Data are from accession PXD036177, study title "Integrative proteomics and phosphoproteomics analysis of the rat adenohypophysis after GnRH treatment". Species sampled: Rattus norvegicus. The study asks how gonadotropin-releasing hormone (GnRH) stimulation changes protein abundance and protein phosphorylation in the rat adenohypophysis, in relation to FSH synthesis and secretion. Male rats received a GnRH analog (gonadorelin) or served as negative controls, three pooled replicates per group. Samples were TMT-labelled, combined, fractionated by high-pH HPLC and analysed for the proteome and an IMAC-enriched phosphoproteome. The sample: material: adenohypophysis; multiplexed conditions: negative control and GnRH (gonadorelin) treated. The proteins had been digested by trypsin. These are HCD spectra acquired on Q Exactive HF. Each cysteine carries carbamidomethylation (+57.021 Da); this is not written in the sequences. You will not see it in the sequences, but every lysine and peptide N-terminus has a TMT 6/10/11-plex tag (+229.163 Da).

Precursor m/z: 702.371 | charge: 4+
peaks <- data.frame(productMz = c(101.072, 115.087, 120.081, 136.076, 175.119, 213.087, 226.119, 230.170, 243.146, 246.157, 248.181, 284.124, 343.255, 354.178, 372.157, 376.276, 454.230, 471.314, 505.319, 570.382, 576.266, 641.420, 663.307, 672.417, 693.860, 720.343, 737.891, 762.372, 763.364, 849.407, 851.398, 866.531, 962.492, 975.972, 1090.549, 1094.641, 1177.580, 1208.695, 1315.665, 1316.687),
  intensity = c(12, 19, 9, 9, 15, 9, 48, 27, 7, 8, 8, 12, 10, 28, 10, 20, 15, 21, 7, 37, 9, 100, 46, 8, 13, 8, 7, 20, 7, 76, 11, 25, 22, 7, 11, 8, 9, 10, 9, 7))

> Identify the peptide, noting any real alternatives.
1) IQVAPQLDNPDAPQQISVSNSEAR - 0.99

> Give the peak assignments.
Q immonium at 101.072, y1 at 175.119, int. PD at 213.087, int. PQ at 226.119, intact tag at 230.170, y2 at 246.157, int. PDA at 284.124, b1 at 343.255, int. PQQ at 354.178, int. PQLD at 454.230, b2 at 471.314, b3 at 570.382, b4 at 641.420, y6 at 663.307, y13 2+ at 693.860, y7 at 762.372, y8 at 849.407, b6 at 866.531, y9 at 962.492, y10 at 1090.549, b8 at 1094.641, b9 at 1208.695, y12 at 1315.665

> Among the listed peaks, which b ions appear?
b1, b2, b3, b4, b6, b8 and b9.